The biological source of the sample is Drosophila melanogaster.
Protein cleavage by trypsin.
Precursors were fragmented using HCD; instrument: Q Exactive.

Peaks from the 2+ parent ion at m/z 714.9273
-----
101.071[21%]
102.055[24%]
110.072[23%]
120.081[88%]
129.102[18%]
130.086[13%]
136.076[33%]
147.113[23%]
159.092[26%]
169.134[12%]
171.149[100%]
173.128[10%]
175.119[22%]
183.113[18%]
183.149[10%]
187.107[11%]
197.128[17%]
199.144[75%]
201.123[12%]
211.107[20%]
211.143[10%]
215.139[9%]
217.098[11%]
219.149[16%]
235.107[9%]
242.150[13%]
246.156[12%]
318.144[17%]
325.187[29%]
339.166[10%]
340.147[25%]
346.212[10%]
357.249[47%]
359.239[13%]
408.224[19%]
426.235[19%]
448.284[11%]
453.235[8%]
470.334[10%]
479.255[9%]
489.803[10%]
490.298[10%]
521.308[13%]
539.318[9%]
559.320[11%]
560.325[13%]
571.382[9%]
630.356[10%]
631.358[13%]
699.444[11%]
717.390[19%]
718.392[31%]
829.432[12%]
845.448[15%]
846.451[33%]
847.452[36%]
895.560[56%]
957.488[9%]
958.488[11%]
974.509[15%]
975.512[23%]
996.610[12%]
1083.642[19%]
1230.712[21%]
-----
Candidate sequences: {"VVFSTPVQTLPIK": "99%"}
Mods: none; Elemental formula: C68H113N15O18; Monoisotopic mass: 1427.8388 Da; Error: +0.9 ppm; Matched intensity: 54%; Protein: LD14127p (Polr1E, Q9VE94); Species: Drosophila melanogaster; Measured neutral mass: 1427.840 Da; Residues the ladder does not order: P6-V7, P11-I12
Marked peaks: 171.149 a2 | 120.081 immonium F | 199.144 b2 | 895.560 y8 | 357.249 y3 | 325.187 internal PVQ | 147.113 y1 | 1230.712 y11 | 101.071 immonium Q | 426.235 internal TPVQ | 1083.642 y10 | 129.102 y1-H2O | 197.128 internal PV | 130.086 y1-NH3 | 169.134 internal PV-CO | 996.610 y9 | 448.284 y8^2+ | 699.444 y6 | 217.098 internal FS-H2O | 489.803 y9-H2O^2+ | 470.334 y4 | 183.149 internal LP-CO | 490.298 y9-NH3^2+ | 346.212 b3 | 211.143 internal LP | 571.382 y5 | 539.318 internal PVQTL | 215.139 internal TL | 235.107 internal FS